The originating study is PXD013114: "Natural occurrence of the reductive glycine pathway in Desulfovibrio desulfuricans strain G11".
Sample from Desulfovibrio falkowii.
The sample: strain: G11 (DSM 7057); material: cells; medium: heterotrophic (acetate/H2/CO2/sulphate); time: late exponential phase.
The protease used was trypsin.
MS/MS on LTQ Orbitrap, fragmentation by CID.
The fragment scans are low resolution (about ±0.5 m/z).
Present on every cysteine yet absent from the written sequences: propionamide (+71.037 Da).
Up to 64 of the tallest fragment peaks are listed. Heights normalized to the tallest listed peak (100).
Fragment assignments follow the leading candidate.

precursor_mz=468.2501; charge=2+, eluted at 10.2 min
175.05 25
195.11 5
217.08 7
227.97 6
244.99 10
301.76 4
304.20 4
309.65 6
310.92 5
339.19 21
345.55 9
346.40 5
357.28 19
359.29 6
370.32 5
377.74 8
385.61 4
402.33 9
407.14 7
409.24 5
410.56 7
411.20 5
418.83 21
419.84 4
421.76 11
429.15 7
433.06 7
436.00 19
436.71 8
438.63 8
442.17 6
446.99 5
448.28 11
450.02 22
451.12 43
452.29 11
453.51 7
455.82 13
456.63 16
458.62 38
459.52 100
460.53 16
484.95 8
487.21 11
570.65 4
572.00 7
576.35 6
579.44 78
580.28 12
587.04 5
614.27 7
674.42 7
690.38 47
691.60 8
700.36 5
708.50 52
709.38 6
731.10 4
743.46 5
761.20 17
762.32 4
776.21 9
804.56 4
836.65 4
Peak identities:
| m/z | ion |
|---|---|
| 175.05 | y1 |
| 304.20 | y2 |
| 339.19 | b3-H2O |
| 357.28 | b3 |
| 418.83 | y6(2+) |
| 451.12 | y3 |
| 452.29 | y3+i |
| 459.52 | parent-H2O(2+) |
| 579.44 | y4 |
| 580.28 | y4+i |
| 614.27 | b5-H2O |
| 708.50 | y5 |
| 709.38 | y5+i |
| 743.46 | b6-H2O |
| 761.20 | b6 |
| 762.32 | b6+i |
Best candidate: [Acetyl]-GKEKFER
Confidence: 0.99
Other contenders: nothing close
Share of listed intensity explained: 49%
Cleavages seen: 6 of 6
Protein match: Elongation factor Tu (tuf, A0ABQ0E6E8)
Location: 2-8